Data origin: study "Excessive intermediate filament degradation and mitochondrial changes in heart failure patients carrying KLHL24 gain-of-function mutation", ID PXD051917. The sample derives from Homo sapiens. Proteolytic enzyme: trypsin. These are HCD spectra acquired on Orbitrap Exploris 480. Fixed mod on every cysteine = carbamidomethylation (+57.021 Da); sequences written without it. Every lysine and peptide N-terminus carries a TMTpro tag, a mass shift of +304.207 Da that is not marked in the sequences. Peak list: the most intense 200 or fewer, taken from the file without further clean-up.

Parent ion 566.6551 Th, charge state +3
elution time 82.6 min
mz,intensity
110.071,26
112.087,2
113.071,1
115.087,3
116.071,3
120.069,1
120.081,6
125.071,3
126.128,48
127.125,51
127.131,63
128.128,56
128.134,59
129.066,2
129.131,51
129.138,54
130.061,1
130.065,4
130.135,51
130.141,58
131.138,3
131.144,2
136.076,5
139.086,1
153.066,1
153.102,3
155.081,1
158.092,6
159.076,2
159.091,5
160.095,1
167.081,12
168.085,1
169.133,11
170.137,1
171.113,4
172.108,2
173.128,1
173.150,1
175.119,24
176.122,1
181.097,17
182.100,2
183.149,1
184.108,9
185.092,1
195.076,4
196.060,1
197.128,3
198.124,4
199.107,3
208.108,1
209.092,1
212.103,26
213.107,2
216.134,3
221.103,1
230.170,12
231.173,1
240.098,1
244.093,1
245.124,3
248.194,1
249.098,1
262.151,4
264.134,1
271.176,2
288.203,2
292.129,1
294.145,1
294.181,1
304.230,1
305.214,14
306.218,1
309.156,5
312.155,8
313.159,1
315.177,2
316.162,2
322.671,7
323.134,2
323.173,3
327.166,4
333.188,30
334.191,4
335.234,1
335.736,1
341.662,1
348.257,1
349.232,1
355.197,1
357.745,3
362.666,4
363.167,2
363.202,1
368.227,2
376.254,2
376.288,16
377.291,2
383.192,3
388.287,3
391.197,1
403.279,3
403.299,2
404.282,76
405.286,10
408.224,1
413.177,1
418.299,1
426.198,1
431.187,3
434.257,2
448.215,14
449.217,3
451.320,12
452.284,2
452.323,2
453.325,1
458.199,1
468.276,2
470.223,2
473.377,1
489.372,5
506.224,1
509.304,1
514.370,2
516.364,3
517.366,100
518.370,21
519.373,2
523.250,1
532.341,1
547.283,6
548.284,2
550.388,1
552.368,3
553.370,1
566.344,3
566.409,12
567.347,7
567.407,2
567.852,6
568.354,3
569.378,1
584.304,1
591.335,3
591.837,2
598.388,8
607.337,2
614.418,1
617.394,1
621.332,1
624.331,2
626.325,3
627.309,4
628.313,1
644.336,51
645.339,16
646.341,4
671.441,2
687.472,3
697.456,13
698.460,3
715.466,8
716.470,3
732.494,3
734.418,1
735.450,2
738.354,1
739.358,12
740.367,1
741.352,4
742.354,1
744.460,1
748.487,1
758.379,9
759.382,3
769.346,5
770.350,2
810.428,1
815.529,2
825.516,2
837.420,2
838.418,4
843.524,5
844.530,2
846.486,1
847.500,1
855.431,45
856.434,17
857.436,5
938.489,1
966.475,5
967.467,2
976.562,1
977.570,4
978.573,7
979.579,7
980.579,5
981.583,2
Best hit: VLPTQPNPVDASR, 0.99
Modifications: only the fixed ones
Chemical formula: C68[13C]7H125N19[15N]2O23
Monoisotopic mass: 1696.9433 Da
Share of listed intensity explained: 78%
Backbone bonds with an ion: 12 of 12
Protein match: ER membrane protein complex subunit 1 (EMC1, Q8N766)
Position in protein: 276-288
Species: Homo sapiens
Peak labels: 517.37 b2 | 404.28 b1 | 127.13 reporter | 128.13 reporter | 130.14 reporter | 128.13 reporter | 129.14 reporter | 127.13 reporter | 644.34 y6 | 129.13 reporter | 130.14 reporter | 126.13 reporter | 855.43 y8 | 333.19 y3 | 212.10 internal PN | 175.12 y1 | 518.37 b2 isotope | 856.43 y8 isotope | 181.10 internal PT-H2O | 376.29 a1 | 645.34 y6 isotope | 305.21 whole tag | 448.22 y4 | 697.46 b4-H2O | 169.13 internal PV-CO | 405.29 b1 isotope | 758.38 y7 | 184.11 internal PN-CO | 312.16 internal PVD | 715.47 b4 | 322.67 y6++ | 547.28 y5 | 158.09 y1-NH3 | 309.16 internal PNP | 843.52 b5 | 489.37 a2 | 857.44 y8 2nd isotope | 171.11 internal PT-CO | 627.31 y6-NH3 | 327.17 internal PTQ | 741.35 y7-NH3 | 262.15 y2 | 334.19 y3 isotope | 646.34 y6 2nd isotope | 698.46 b4-H2O isotope | 197.13 internal PV | 245.12 y2-NH3 | 199.11 internal PT | 323.17 y6++ isotope | 431.19 y4-NH3 | 131.14 reporter | 383.19 internal PVDA | 716.47 b4 isotope | 626.33 y6-H2O | 759.38 y7 isotope | 449.22 y4 isotope | 687.47 a4 | 112.09 R-NH3 immonium | 131.14 reporter | 519.37 b2 2nd isotope | 815.53 a5 | 844.53 b5 isotope | 837.42 y8-H2O | 315.18 y3-H2O | 213.11 internal PN isotope | 377.29 a1 isotope | 548.28 y5 isotope | 825.52 b5-H2O | 470.22 internal PVDAS | 159.08 internal AS | 316.16 y3-NH3 | 182.10 internal PT-H2O isotope | 614.42 b3 | 628.31 y6-NH3 isotope | 306.22 whole tag isotope | 313.16 internal PVD isotope | 426.20 internal NPVD | 176.12 y1 isotope | 742.35 y7-NH3 isotope | 170.14 internal PV-CO isotope | 523.25 internal PNPVD | 408.22 internal PNPV